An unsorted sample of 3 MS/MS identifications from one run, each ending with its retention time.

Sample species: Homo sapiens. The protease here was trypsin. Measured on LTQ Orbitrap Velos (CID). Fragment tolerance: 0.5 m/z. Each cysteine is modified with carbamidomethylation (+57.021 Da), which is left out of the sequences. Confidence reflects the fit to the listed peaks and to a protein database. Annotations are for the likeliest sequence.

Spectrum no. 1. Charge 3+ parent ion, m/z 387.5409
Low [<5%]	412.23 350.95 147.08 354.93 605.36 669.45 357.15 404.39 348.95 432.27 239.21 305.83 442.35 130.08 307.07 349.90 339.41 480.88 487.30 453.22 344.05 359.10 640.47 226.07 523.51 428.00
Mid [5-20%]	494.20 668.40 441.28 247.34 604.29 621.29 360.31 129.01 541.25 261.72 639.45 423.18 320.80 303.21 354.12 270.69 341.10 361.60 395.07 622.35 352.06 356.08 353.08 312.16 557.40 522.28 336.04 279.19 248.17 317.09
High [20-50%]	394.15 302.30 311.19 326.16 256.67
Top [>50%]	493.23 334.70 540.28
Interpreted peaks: 129.01 is y1-18, 147.08 is y1, 226.07 is b2, 247.34 is y4^2, 261.72 is b6-18^2, 270.69 is b6^2, 302.30 is y5-18^2, 311.19 is y5^2, 334.70 is b7^2, 354.12 is b4, 394.15 is y3, 395.07 is y3+i, 423.18 is b5-18, 441.28 is b5, 442.35 is b5+i, 493.23 is y4, 494.20 is y4+i, 522.28 is b6-18, 540.28 is b6, 541.25 is b6+i, 604.29 is y5-17, 605.36 is y5-17+i, 621.29 is y5, 622.35 is y5+i, 668.40 is b7, 669.45 is b7+i
Peptide matches:
1. QPGASVKVSCK, 99%
RT: 19.0 min

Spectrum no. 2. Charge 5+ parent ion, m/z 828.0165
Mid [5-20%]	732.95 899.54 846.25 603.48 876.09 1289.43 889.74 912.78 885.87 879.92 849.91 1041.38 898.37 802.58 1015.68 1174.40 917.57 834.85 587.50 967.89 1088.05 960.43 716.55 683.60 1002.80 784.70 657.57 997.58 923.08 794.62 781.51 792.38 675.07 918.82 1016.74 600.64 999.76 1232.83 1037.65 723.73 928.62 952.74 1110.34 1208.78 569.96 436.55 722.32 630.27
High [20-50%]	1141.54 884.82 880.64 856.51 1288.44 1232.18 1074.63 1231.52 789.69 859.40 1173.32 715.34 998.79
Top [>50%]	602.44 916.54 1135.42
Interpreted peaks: 602.44 is y6, 603.48 is y6+i, 683.60 is b12^2, 715.34 is b6 or y7, 732.95 is b13^2, 789.69 is b14^2, 802.58 is y8, 846.25 is b15^2, 859.40 is b23^3, 889.74 is b16^2, 899.54 is y9-17, 912.78 is b24^3, 916.54 is y9, 917.57 is y9+i, 997.58 is y10-18 or y27^3, 1015.68 is y10, 1016.74 is y10+i, 1074.63 is b19^2, 1110.34 is b20^2, 1141.54 is y31^3 or b30^3, 1231.52 is b22^2, 1288.44 is b23^2
Peptide matches:
1. NNNEKDM(+15.99)ALTAFVLISLQEAKDICEEQVNSLPGSITK, 99%
RT: 70.8 min

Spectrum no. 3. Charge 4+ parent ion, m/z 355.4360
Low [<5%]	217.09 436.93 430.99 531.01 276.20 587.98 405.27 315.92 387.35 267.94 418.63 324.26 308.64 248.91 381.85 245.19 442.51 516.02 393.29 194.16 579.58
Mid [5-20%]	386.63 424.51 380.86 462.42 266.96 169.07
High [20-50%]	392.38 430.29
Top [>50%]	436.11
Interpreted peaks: 217.09 is a2, 276.20 is y2, 380.86 is y6^2, 386.63 is b6^2 or y9-18^3, 392.38 is y9^3, 405.27 is y3, 430.29 is y10-18^3 or y10-17^3, 436.11 is y10^3, 462.42 is y7^2, 531.01 is y8^2, 587.98 is y9^2
Peptide matches:
1. LMNHYINKETR, 99%
RT: 23.8 min